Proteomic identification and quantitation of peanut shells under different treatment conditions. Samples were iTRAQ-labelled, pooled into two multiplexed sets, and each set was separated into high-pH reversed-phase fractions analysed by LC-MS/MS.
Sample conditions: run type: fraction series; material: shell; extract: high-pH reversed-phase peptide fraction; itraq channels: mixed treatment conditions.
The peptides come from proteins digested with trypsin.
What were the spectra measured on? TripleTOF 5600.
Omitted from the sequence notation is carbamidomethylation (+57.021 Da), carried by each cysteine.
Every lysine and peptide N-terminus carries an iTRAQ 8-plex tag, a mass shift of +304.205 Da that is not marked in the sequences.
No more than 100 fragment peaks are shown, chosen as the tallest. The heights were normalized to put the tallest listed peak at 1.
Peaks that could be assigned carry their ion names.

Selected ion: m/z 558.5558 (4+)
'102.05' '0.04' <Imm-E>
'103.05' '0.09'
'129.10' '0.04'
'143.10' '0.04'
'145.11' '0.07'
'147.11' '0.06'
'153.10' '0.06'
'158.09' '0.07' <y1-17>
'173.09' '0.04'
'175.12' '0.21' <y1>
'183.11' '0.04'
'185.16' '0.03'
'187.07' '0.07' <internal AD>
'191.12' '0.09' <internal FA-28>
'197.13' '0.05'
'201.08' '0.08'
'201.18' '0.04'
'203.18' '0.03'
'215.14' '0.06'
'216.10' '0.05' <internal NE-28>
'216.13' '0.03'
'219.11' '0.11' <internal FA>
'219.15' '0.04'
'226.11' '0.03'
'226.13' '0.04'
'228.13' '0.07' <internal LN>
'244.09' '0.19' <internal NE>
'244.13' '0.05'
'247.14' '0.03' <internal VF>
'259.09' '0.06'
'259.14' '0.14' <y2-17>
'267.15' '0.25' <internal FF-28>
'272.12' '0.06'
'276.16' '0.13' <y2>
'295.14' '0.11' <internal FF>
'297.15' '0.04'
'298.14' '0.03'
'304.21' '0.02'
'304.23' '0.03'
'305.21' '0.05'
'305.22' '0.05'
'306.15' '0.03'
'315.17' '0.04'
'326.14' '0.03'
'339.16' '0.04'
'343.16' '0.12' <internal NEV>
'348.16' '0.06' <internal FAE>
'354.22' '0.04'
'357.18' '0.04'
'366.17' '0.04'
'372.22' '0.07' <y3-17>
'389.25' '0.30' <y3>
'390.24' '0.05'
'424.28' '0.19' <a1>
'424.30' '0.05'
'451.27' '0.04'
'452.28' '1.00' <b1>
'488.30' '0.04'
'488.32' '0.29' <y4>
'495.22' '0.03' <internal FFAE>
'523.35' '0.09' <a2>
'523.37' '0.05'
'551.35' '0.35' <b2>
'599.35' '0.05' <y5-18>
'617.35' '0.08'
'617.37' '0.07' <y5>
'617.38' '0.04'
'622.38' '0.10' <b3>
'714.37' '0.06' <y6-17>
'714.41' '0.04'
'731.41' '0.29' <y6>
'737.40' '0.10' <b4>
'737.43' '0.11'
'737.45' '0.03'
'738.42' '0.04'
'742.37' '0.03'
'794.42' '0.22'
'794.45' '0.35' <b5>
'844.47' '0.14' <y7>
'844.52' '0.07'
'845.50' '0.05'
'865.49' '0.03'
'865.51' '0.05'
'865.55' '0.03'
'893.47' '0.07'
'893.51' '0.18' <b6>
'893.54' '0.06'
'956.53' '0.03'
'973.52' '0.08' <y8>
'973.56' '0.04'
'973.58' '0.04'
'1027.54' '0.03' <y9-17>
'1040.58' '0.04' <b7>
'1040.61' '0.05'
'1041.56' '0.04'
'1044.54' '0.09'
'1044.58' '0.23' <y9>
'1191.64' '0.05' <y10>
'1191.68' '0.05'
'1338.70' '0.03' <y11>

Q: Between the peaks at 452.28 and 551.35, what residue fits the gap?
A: The spacing comes out at 99.07. That corresponds to valine (V), residue mass 99.07.

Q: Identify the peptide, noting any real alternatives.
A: {"FVADGVFFAELNEVLTR": "near certain"}

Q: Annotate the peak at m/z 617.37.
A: m/z: 617.37 | Ion: y5 | Description: the last 5 residues (EVLTR), charge 1+